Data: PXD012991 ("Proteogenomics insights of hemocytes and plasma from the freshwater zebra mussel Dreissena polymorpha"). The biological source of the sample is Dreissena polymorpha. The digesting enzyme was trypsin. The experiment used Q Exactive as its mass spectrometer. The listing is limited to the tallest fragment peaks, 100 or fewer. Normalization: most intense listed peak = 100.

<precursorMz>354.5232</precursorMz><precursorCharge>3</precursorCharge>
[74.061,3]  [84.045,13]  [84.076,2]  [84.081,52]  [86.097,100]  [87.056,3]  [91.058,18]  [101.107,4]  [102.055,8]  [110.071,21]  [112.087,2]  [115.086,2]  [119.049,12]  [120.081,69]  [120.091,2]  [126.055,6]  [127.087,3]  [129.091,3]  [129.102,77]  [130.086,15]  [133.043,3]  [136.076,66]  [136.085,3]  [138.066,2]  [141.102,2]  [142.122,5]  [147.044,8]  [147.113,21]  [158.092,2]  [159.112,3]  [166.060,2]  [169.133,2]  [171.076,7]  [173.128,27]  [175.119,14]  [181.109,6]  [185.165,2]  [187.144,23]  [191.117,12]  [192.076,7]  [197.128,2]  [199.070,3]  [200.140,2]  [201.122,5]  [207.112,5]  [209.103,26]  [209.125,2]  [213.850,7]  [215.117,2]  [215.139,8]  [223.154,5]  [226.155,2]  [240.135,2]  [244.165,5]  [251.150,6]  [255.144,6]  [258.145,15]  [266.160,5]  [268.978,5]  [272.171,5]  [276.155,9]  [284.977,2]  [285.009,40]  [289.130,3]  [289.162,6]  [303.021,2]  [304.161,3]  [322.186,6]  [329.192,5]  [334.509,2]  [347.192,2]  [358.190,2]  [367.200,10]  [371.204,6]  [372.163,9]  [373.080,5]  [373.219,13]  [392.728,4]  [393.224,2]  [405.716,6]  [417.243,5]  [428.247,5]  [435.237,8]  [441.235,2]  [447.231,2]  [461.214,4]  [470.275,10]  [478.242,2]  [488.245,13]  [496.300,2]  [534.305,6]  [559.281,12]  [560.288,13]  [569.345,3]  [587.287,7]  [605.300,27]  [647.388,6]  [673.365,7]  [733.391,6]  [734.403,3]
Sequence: not identified